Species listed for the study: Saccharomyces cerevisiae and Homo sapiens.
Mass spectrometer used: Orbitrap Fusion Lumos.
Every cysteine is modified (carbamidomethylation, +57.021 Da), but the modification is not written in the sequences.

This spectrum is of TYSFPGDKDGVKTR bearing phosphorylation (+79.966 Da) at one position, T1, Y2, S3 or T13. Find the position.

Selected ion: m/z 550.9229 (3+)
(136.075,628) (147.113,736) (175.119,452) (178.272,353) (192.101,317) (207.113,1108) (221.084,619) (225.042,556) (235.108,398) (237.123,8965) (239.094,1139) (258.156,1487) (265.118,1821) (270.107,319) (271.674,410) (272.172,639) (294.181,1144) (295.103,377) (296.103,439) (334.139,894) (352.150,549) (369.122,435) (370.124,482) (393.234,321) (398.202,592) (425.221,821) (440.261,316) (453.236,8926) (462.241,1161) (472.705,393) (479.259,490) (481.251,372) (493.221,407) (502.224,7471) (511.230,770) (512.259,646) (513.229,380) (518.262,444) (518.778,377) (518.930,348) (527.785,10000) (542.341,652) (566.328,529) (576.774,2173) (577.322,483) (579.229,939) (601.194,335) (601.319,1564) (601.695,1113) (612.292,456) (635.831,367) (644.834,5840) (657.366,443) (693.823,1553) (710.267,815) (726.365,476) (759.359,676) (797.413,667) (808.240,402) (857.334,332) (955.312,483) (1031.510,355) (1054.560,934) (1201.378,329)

Agreement with b(3) at 352.150 and y(10)++ at 576.774 is found for T13 but not for S3. b(2) at 265.118, y(10)++ at 576.774 and y(12)++ at 693.823 can be explained by T13 but not by Y2. Ion(s) b(2) at 265.118, y(10)++ at 576.774 and y(12)++ at 693.823: match for T13, no match for T1. The modification lies on T13, hence TYSFPGDKDGVKT[+79.9663]R.

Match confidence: confident, 99%
Fragment assignments:
175.119 y(1)
576.774 y(10)++
693.823 y(12)++
265.118 b(2)
352.150 b(3)
258.156 y(2)-H3PO4
542.341 y(5)-H3PO4
271.674 y(5)-H3PO4++
657.366 y(6)-H3PO4
393.234 y(7)-H3PO4++
479.259 y(9)-H3PO4++
1054.560 y(10)-H3PO4
527.785 y(10)-H3PO4++
601.319 y(11)-H3PO4++
644.834 y(12)-H3PO4++
726.365 y(13)-H3PO4++
334.139 b(3)-H2O
237.123 a(2)
518.262 precursor-H3PO4+++
207.113 internal SF-CO
235.108 internal SF
270.107 internal PGD
398.202 internal PGDK
513.229 internal PGDKD
136.075 immonium Y